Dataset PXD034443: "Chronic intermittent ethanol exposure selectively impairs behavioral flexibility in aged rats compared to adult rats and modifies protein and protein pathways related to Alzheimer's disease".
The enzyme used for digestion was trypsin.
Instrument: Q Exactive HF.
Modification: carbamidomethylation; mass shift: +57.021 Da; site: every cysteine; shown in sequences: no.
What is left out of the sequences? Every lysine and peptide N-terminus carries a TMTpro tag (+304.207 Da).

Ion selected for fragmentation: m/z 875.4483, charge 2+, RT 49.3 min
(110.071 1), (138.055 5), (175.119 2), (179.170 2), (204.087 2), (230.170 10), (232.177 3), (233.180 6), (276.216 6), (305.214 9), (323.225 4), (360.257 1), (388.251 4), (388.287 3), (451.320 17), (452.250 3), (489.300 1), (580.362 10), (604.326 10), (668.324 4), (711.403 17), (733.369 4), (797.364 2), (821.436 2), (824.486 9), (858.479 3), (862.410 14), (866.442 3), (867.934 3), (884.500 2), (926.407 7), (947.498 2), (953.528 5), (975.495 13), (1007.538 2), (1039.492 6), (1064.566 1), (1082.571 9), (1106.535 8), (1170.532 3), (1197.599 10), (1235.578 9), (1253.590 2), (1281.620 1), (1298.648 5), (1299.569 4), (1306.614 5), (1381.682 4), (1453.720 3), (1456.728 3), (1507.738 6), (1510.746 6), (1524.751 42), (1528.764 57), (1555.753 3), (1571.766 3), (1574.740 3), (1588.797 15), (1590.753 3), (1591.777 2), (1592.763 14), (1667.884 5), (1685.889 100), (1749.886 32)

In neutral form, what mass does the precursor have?
1748.882 Da, where the mass equals 2 times (m/z − 1.00728).

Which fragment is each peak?
305.21 -> whole tag, 451.32 -> y1, 452.25 -> b1, 489.30 -> b2-CH4SO, 580.36 -> y2, 604.33 -> b3-CH4SO, 668.32 -> b3, 711.40 -> y3, 733.37 -> b4-CH4SO, 797.36 -> b4, 824.49 -> y4, 862.41 -> b5-CH4SO, 866.44 -> precursor-H2O++, 926.41 -> b5, 953.53 -> y5, 975.50 -> b6-CH4SO, 1039.49 -> b6, 1064.57 -> y6-H2O, 1082.57 -> y6, 1106.54 -> b7-CH4SO, 1170.53 -> b7, 1197.60 -> y7, 1235.58 -> b8-CH4SO, 1281.62 -> y8-NH3, 1298.65 -> y8, 1299.57 -> b8, 1749.89 -> precursor

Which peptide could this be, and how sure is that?
M[+15.9949]TDEEIMEK [99%]

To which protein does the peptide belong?
Serine/threonine-protein kinase PAK 2 (Pak2, Q64303), residues 227 to 235.

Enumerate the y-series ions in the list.
y1, y2, y3, y4, y5, y6, y7 and y8.